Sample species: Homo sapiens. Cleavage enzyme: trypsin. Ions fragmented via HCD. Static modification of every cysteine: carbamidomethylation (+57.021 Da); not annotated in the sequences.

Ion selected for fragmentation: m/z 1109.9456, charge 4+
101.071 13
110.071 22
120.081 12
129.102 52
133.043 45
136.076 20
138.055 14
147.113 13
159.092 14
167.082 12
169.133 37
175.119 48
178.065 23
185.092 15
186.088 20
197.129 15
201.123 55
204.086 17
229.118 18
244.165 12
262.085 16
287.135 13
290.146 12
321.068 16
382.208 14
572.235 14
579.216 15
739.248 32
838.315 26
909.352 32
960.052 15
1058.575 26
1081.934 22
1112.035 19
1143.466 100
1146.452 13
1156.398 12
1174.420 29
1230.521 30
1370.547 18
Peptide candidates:
1. DIGCDQHTSCPVGQTCCPSLGGSWACCQLPHAVCCEDR at M+1 0.90
Formula: C175H271N57O63S8; Calculated monoisotopic mass: 4434.7520 Da; Source protein: Progranulin (GRN, P28799); Organism: Homo sapiens; Order taken from the database: D1-I2, G3-C10, P11-V12, G13-C17, P18-L20, G21-L29, P30-H31, C35-E36
Interpreted peaks: 175.119 -> y1, 290.146 -> y2, 579.216 -> y4, 739.248 -> y5, 838.315 -> y6, 909.352 -> y7, 1143.466 -> y9, 572.235 -> y9(2+), 1081.934 -> y18(2+), 1230.521 -> y21(2+), 229.118 -> b2, 1174.420 -> b10, 1370.547 -> b12, 1156.398 -> b10-H2O, 201.123 -> a2, 167.082 -> int. PS-H2O, 169.133 -> int. PV-CO, 185.092 -> int. PS, 186.088 -> int. GQ, 197.129 -> int. PV, 262.085 -> int. TC, 287.135 -> int. GQT, 321.068 -> int. CC, 382.208 -> int. PVGQ, 101.071 -> Imm-Q, 110.071 -> Imm-H, 133.043 -> Imm-C(cam), 159.092 -> Imm-W